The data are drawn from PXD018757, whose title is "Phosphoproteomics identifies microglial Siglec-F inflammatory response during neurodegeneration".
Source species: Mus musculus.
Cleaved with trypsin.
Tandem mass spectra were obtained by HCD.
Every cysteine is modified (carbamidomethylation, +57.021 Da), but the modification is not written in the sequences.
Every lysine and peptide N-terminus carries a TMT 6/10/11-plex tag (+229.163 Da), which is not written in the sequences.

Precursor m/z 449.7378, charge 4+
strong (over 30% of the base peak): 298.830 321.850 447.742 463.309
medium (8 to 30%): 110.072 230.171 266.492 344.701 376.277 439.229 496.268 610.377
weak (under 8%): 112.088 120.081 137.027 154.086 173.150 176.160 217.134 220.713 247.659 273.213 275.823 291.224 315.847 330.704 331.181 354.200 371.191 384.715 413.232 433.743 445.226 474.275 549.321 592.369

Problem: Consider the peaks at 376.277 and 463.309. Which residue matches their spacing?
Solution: A gap of 87.032 fits serine (S), residue mass 87.032.

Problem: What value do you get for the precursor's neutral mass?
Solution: Evaluating 4 × (m/z − 1.00728) gives 1794.922 Da.

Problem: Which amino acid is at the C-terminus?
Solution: The residue is lysine (K).

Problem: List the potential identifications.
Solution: SSQRHS[Phospho]PPFSK
Match probability: 0.98

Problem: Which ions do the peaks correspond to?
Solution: {"y1": 376.277, "y2": 463.309, "y3": 610.377, "b4²⁺": 344.701, "b5²⁺": 413.232, "b5³⁺": 275.823, "y3-H2O": 592.369, "b6-H3PO4²⁺": 447.742, "b7-H3PO4²⁺": 496.268, "immonium H": 110.072, "immonium R-NH3": 112.088, "immonium F": 120.081, "cleaved tag": 230.171}

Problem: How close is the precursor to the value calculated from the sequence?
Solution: The theoretical value, m/z 449.7369, yields a relative error of +2.1 ppm.